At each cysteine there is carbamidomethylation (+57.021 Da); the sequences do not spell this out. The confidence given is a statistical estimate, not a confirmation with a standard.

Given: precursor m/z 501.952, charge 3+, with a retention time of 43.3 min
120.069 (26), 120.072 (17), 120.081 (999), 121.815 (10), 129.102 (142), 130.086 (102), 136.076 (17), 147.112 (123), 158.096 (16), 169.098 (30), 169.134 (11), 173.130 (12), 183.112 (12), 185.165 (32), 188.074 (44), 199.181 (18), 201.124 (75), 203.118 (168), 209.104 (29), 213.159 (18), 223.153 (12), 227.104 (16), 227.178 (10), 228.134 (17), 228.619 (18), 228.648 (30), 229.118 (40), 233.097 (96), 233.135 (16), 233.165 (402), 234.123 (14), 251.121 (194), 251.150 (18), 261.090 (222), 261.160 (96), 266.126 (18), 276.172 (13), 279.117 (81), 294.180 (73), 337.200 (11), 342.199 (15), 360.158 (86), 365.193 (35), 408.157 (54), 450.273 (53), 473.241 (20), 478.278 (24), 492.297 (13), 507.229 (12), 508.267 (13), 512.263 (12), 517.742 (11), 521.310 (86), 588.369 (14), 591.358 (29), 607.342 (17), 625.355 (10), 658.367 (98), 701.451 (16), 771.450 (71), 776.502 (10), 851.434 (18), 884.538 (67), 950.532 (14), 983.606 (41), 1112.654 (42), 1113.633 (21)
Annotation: {"120.081": "F immonium", "233.165": "a2", "261.090": "internal ME", "251.121": "internal FM-CO", "129.102": "y1-H2O", "147.112": "y1", "130.086": "y1-NH3", "658.367": "y6", "233.097": "internal ME-CO", "261.160": "b2", "360.158": "internal MEV", "521.310": "y5", "279.117": "internal FM", "201.124": "internal EV-CO", "294.180": "y2", "771.450": "y7", "884.538": "y8", "408.157": "internal FME", "450.273": "y4", "1112.654": "y10", "983.606": "y9", "229.118": "internal EV", "365.193": "internal HAGV", "185.165": "internal VL-CO", "209.104": "internal HA", "473.241": "internal MEVL", "213.159": "internal VL", "266.126": "internal HAG", "251.150": "internal LH", "228.134": "internal AGV", "276.172": "y2-H2O", "507.229": "internal FMEV"}
Top candidate: IFMEVLLHAGVFK (prob. 99%)
Mods: none | Cleavages seen: 10 of 12 | Observed mass: 1502.834 Da

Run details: Protease: trypsin. The spectra come from Q Exactive HF, and fragmentation was by HCD.